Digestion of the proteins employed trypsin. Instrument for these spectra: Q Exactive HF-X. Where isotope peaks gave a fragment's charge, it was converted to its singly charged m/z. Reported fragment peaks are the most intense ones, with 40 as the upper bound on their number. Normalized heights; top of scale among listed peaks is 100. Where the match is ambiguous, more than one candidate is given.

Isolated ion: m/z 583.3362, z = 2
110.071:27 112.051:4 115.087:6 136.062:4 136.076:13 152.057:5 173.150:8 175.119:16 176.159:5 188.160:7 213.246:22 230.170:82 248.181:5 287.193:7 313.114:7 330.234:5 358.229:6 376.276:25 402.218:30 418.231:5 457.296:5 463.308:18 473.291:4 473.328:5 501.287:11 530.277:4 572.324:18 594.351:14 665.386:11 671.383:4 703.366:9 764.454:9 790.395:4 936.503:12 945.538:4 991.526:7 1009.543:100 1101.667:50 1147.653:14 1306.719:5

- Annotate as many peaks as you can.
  {"376.276": "y1", "463.308": "y2", "594.351": "y3", "665.386": "y4", "764.454": "y5", "287.193": "b1", "402.218": "b2", "501.287": "b3", "572.324": "b4", "703.366": "b5", "790.395": "b6", "473.291": "a3", "230.170": "intact tag"}

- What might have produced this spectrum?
  [TMT6plex]-GDVAMSK[TMT6plex] (prob. 0.99)

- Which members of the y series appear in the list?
  y1, y2, y3, y4 and y5.

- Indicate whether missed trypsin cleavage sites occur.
  No.

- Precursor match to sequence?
  The calculated value is m/z 583.3362, and the resulting error is 0.0 ppm.

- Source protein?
  AP-1 complex subunit mu-2 (AP1M2, Q9Y6Q5), residues 23 to 29.